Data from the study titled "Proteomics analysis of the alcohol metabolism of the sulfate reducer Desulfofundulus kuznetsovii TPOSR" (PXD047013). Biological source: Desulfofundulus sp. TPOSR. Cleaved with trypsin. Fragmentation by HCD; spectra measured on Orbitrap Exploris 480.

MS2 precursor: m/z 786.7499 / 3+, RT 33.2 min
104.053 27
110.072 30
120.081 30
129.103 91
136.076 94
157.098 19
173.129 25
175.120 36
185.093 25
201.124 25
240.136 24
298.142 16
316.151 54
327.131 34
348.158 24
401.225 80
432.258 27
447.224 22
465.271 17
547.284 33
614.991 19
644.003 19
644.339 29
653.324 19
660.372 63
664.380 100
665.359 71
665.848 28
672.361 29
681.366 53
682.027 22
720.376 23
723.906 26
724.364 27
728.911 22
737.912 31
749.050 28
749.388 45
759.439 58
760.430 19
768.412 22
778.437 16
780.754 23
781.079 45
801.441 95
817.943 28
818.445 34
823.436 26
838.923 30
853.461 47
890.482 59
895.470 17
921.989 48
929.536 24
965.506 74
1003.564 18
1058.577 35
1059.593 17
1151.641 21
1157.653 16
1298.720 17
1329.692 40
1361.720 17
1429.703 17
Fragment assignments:
175.120	y1
664.380	y6
801.441	y7
401.225	y7++
929.536	y8
465.271	y8++
1058.577	y9
1157.653	y10
768.412	y13++
817.943	y14++
853.461	y15++
921.989	y16++
965.506	y17++
749.050	y20+++
201.124	b2
316.151	b3
653.324	b6
724.364	b7
823.436	b8
1429.703	b13
298.142	b3-H2O
838.923	b15-H2O++
173.129	a2
780.754	precursor-H2O+++
781.079	precursor-NH3+++
110.072	imm H
120.081	imm F
136.076	imm Y
749.388	y20+++ M+1
818.445	y14++ M+1
Ranking:
1. LSDISHAVQSYVEKHGFSVVR 99%
PTMs: none | Molecular formula: C105H164N30O32 | Calculated mass: 2357.2128 Da | Intensity explained: 53% | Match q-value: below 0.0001 | Residues whose order the peaks leave open: Q9-Y11, G16-V20